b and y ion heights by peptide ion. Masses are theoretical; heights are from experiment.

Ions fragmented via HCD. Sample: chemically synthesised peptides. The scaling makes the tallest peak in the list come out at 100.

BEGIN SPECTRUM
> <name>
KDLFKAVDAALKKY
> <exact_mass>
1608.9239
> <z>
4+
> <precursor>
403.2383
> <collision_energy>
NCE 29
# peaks
MZ 182.081 INT 31 y1
MZ 219.639 INT 2 y3^2
MZ 244.129 INT 19 b2
MZ 268.166 INT 2 b7^3
MZ 276.181 INT 27 y4^2
MZ 310.176 INT 71 y2
MZ 311.700 INT 28 y5^2
MZ 316.692 INT 1 b5^2
MZ 326.859 INT 10 y9^3
MZ 347.218 INT 100 y6^2
MZ 352.211 INT 6 b6^2
MZ 357.213 INT 19 b3
MZ 369.557 INT 11 y10^3
MZ 401.745 INT 7 b7^2
MZ 404.732 INT 62 y7^2
MZ 418.580 INT 9 y11^3
MZ 434.259 INT 1 b12^3
MZ 438.271 INT 60 y3
MZ 454.266 INT 62 y8^2
MZ 456.275 INT 26 y12^3
MZ 459.258 INT 53 b8^2
MZ 476.957 INT 5 b13^3
MZ 489.785 INT 95 y9^2
MZ 494.617 INT 64 y13^3
MZ 494.777 INT 17 b9^2
MZ 504.282 INT 30 b4
MZ 530.295 INT 2 b10^2
MZ 551.355 INT 47 y4
MZ 553.832 INT 25 y10^2
MZ 622.392 INT 26 y5
MZ 627.366 INT 26 y11^2
MZ 632.377 INT 11 b5
MZ 650.885 INT 4 b12^2
MZ 693.429 INT 17 y6
MZ 703.414 INT 5 b6
MZ 802.482 INT 3 b7
MZ 808.456 INT 32 y7
MZ 907.525 INT 3 y8
MZ 917.509 INT 1 b8
MZ 978.562 INT 4 y9
MZ 1172.667 INT 2 b11
END SPECTRUM

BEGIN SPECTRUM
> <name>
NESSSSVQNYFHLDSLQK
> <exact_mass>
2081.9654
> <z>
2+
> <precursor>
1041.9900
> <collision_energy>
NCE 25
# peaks
MZ 244.093 INT 19 b2
MZ 475.287 INT 42 y4
MZ 590.314 INT 22 y5
MZ 703.398 INT 16 y6
MZ 789.899 INT 15 y13^2
MZ 833.415 INT 21 y14^2
MZ 840.457 INT 60 y7
MZ 876.931 INT 16 y15^2
MZ 920.447 INT 100 y16^2
MZ 968.937 INT 25 b17^2
MZ 987.526 INT 51 y8
MZ 1150.589 INT 20 y9
MZ 1264.632 INT 58 y10
MZ 1392.691 INT 63 y11
MZ 1608.693 INT 21 b14
END SPECTRUM

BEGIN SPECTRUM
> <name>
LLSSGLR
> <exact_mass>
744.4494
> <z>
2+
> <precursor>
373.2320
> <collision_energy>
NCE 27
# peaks
MZ 175.119 INT 4 y1
MZ 227.175 INT 9 b2
MZ 288.203 INT 1 y2
MZ 314.207 INT 1 b3
MZ 316.690 INT 1 y6^2
MZ 345.224 INT 3 y3
MZ 432.257 INT 8 y4
MZ 519.289 INT 100 y5
MZ 632.373 INT 19 y6
END SPECTRUM

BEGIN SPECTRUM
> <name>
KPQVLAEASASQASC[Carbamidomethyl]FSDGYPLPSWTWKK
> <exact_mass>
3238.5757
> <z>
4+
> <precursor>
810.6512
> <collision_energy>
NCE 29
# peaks
MZ 147.113 INT 15 y1
MZ 226.155 INT 8 b2
MZ 275.208 INT 14 y2
MZ 354.214 INT 6 b3
MZ 383.727 INT 14 b7^2
MZ 419.245 INT 21 b8^2
MZ 453.282 INT 14 b4
MZ 461.287 INT 13 y3
MZ 462.761 INT 24 b9^2
MZ 466.753 INT 41 y7^2
MZ 498.280 INT 7 b10^2
MZ 541.796 INT 20 b11^2
MZ 562.335 INT 13 y4
MZ 566.366 INT 21 b5
MZ 571.821 INT 32 y9^2
MZ 605.825 INT 7 b12^2
MZ 637.403 INT 32 b6
MZ 641.344 INT 24 b13^2
MZ 681.864 INT 7 y11^2
MZ 684.859 INT 7 b14^2
MZ 739.377 INT 9 y12^2
MZ 748.414 INT 6 y5
MZ 766.446 INT 62 b7
MZ 782.893 INT 23 y13^2
MZ 835.446 INT 10 y6
MZ 837.483 INT 42 b8
MZ 856.428 INT 21 y14^2
MZ 924.515 INT 32 b9
MZ 932.499 INT 100 y7
MZ 936.443 INT 24 y15^2
MZ 979.959 INT 70 y16^2
MZ 995.552 INT 28 b10
MZ 1015.477 INT 66 y17^2
MZ 1079.507 INT 19 y18^2
MZ 1082.584 INT 12 b11
MZ 1123.023 INT 40 y19^2
MZ 1142.636 INT 91 y9
MZ 1158.541 INT 9 y20^2
MZ 1362.720 INT 14 y11
MZ 1564.779 INT 10 y13
END SPECTRUM

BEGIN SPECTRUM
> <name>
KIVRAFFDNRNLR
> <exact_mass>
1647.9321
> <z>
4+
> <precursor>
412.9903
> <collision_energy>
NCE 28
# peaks
MZ 175.119 INT 4 y1
MZ 288.203 INT 1 y2
MZ 336.699 INT 92 y5^2
MZ 394.212 INT 2 y6^2
MZ 402.246 INT 2 y3
MZ 467.746 INT 2 y7^2
MZ 469.925 INT 28 y11^3
MZ 489.282 INT 7 b8^2
MZ 507.620 INT 100 y12^3
MZ 541.281 INT 2 y8^2
MZ 546.303 INT 1 b9^2
MZ 576.799 INT 1 y9^2
END SPECTRUM

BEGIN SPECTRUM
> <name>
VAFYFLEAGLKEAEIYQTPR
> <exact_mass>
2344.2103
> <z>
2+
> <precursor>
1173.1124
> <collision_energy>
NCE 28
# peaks
MZ 272.172 INT 35 y2
MZ 318.181 INT 30 b3
MZ 628.313 INT 20 b5
MZ 664.341 INT 34 y5
MZ 777.425 INT 39 y6
MZ 859.460 INT 20 y15^2
MZ 870.440 INT 19 b7
MZ 906.468 INT 20 y7
MZ 932.994 INT 32 y16^2
MZ 941.477 INT 27 b8
MZ 977.505 INT 43 y8
MZ 998.498 INT 31 b9
MZ 1014.525 INT 37 y17^2
MZ 1088.060 INT 55 y18^2
MZ 1106.548 INT 62 y9
MZ 1111.582 INT 23 b10
MZ 1234.643 INT 59 y10
MZ 1404.748 INT 100 y12
MZ 1475.785 INT 85 y13
MZ 1604.828 INT 32 y14
END SPECTRUM

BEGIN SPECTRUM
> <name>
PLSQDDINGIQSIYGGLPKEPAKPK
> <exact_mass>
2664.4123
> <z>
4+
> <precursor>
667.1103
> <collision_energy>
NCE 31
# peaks
MZ 147.113 INT 5 y1
MZ 211.144 INT 10 b2
MZ 244.166 INT 61 y2
MZ 270.679 INT 1 y5^2
MZ 298.176 INT 3 b3
MZ 372.261 INT 6 y3
MZ 426.235 INT 8 b4
MZ 428.915 INT 2 y12^3
MZ 447.774 INT 13 y8^2
MZ 532.827 INT 4 y10^2
MZ 538.307 INT 5 y15^3
MZ 540.350 INT 21 y5
MZ 541.262 INT 12 b5
MZ 561.338 INT 28 y11^2
MZ 642.869 INT 69 y12^2
MZ 656.289 INT 51 b6
MZ 669.393 INT 5 y6
MZ 699.411 INT 27 y13^2
MZ 742.927 INT 88 y14^2
MZ 769.373 INT 21 b7
MZ 806.956 INT 100 y15^2
MZ 863.499 INT 5 y16^2
MZ 892.009 INT 10 y17^2
MZ 894.541 INT 33 y8
MZ 940.437 INT 39 b9
MZ 949.031 INT 7 y18^2
MZ 1053.521 INT 7 b10
MZ 1064.646 INT 4 y10
MZ 1121.668 INT 8 y11
MZ 1284.731 INT 8 y12
END SPECTRUM